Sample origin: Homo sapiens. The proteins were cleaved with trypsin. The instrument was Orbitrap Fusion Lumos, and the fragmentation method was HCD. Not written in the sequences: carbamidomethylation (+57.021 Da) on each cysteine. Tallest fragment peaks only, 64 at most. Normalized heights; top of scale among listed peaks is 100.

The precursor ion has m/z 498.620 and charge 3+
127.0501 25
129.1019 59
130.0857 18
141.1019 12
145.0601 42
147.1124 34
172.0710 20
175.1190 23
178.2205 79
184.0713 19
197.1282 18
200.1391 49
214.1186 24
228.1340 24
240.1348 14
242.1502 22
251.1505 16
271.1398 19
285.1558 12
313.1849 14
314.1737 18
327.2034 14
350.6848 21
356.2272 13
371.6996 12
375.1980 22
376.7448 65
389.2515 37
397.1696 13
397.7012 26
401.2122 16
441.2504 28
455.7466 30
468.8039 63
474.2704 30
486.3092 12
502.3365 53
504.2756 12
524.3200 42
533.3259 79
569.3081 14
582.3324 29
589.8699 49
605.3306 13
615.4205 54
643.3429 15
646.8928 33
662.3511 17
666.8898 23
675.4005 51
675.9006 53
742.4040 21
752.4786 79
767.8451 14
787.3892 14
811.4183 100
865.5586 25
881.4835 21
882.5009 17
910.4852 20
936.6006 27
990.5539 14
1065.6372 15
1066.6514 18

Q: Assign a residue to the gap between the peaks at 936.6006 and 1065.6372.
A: Gap 129.0366: glutamate (E), residue mass 129.0426.

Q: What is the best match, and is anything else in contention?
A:
1. GSGNLEAIHIIK(+114.04)K (confidence 99%)

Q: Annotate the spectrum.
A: 127.05 = b2-H2O, 129.10 = y1-H2O, 130.09 = y1-NH3, 145.06 = b2, 147.11 = y1, 172.07 = GN internal, 184.07 = b3-H2O, 200.14 = NL-CO internal, 228.13 = NL internal, 251.15 = IH internal, 285.16 = GNL internal, 314.17 = LEA internal, 356.23 = IK(+114.04) internal, 376.74 = y5++, 389.25 = y2, 468.80 = y7++, 502.34 = y3, 524.32 = y8-H2O++, 533.33 = y8++, 589.87 = y9++, 615.42 = y4, 646.89 = y10++, 666.89 = y11-NH3++, 675.40 = y11++, 675.90 = y11++ isotope, 752.48 = y5, 865.56 = y6, 936.60 = y7, 1065.64 = y8